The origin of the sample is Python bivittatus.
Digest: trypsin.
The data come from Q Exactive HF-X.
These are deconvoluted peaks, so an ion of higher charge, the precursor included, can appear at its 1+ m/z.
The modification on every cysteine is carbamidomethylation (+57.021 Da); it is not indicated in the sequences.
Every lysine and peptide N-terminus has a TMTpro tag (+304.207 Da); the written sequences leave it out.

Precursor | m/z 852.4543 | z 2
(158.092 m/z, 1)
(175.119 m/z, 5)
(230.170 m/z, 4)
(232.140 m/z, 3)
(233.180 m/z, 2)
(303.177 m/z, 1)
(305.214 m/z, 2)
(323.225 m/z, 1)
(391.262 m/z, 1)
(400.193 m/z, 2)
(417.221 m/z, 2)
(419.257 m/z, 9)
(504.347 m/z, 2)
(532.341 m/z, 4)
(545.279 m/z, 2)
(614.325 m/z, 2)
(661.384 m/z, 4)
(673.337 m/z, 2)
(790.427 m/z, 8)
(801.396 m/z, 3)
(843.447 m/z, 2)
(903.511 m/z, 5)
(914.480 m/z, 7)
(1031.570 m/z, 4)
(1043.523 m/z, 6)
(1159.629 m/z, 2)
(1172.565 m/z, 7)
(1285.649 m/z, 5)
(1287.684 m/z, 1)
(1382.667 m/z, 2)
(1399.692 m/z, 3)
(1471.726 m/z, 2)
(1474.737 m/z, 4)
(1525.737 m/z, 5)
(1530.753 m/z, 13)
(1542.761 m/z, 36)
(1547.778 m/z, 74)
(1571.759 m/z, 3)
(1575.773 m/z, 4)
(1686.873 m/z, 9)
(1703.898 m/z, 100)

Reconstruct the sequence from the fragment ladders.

The uncharged mass of the precursor at m/z 852.4543 (2+) is 1702.894 Da.

Here is the y series, read from the C-terminus and starting from water plus a proton (19.018):
y1 175.119: +156.101 = R
y2 303.177: +128.058 = Q
y3 417.221: +114.044 = N
y4 545.279: +128.058 = Q
y5 673.337: +128.058 = Q
y6 801.396: +128.059 = Q
y7 914.480: +113.084 = L/I
y8 1043.523: +129.043 = E
y9 1172.565: +129.042 = E
y10 1285.649: +113.084 = L/I
Subtracting the last y ion from MH+: 418.25 = N with the terminal +304.21

b ions: N-terminus first, starting mass one proton (1.007):
b1 419.257: +418.250 = N with the terminal +304.21
b2 532.341: +113.084 = L/I
b3 661.384: +129.043 = E
b4 790.427: +129.043 = E
b5 903.511: +113.084 = L/I
b6 1031.570: +128.059 = Q
b7 1159.629: +128.059 = Q
b8 1287.684: +128.055 = Q
Subtract the last b ion from the whole peptide (MH+, less water): 398.21 = an open gap

Calculated mass 1702.892 Da; matched peptide NIEELQQQNQR. These steps cannot tell L from I.

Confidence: 99%
Peak assignments: y1-NH3+ (158.092); y1+ (175.119); y2+ (303.177); tag ion (305.214); a1+ (391.262); y3-NH3+ (400.193); y3+ (417.221); b1+ (419.257); a2+ (504.347); b2+ (532.341); y4+ (545.279); b3+ (661.384); y5+ (673.337); b4+ (790.427); y6+ (801.396); precursor-H2O++ (843.447); b5+ (903.511); y7+ (914.480); b6+ (1031.570); y8+ (1043.523); b7+ (1159.629); y9+ (1172.565); y10+ (1285.649); b8+ (1287.684); precursor+ (1703.898)